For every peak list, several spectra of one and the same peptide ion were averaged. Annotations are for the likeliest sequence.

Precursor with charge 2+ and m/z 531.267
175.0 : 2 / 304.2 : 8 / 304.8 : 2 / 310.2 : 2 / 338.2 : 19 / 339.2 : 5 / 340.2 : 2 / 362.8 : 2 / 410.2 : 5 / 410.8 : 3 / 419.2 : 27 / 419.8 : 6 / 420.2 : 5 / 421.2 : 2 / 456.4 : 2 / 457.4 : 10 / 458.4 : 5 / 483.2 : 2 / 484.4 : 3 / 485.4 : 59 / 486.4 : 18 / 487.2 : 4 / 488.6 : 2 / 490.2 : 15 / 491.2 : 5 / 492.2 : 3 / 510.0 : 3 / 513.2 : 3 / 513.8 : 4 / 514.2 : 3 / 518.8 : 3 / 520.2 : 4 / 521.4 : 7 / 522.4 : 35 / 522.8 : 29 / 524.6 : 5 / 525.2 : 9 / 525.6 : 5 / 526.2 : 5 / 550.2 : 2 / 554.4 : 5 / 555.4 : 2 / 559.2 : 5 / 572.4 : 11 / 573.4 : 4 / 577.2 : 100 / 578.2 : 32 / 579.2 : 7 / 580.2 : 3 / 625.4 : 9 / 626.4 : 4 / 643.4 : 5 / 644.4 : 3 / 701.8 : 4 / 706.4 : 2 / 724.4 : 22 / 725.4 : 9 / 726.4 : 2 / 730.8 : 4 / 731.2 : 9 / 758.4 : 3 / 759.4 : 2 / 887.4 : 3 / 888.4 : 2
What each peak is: y2 +ER = 304.2; y3 +D = 419.2; y4 +A = 490.2; y5 +S = 577.2; y6 +F = 724.4; b3 +Q[Gln->pyro-Glu]LL = 338.2; b4 +F = 485.4; b5 +S = 572.4; b6 +A = 643.4; b7 +D = 758.4; b8 +E = 887.4; y5-H2O = 559.2; y6-H2O = 706.4; b5-H2O = 554.4; b6-H2O = 625.4; a3 = 310.2; a4 = 457.4; precursor-H2O²⁺ = 522.4; b4 isotope = 486.4; y4 isotope = 491.2; b5 isotope = 573.4; y5 isotope = 578.2; b6 isotope = 644.4; y6 isotope = 725.4
Hits:
1. Q[Gln->pyro-Glu]LLFSADER	very strong, 99%
PTMs: cyclisation to pyroglutamate on Q1 | Molecular formula: C47H72N12O16 | Monoisotopic mass: 1060.5189 Da | Explained intensity: 70% | Backbone bonds with an ion: 6 of 8 | Residues whose order the peaks leave open: Q1-L3

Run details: The specimen is from Danio rerio. These are CID spectra. Low-resolution MS/MS; allow 0.5 m/z on fragment masses.